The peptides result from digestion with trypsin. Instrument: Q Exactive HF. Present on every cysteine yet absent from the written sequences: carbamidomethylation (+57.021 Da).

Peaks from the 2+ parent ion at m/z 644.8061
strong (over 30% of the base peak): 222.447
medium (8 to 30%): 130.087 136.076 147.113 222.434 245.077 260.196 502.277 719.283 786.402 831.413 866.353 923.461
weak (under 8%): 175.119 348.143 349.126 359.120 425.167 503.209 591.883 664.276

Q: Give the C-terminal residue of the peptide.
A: Lysine [K].

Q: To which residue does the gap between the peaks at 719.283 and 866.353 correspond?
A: Observed 147.070, residue mass 147.068, matched to phenylalanine (F).

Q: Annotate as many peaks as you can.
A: y1 (147.113) | y2 (260.196) | y6 (786.402) | y7 (923.461) | b4 (503.209) | b6 (719.283) | b7 (866.353) | y1-NH3 (130.087) | b3-H2O (348.143) | b3-NH3 (349.126) | b7-NH3++ (425.167) | imm Y (136.076)

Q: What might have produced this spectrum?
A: NNHHSEFYLK (firm)

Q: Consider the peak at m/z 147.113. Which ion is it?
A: The peak at m/z 147.113 is y1: the last residue (K), charge 1+.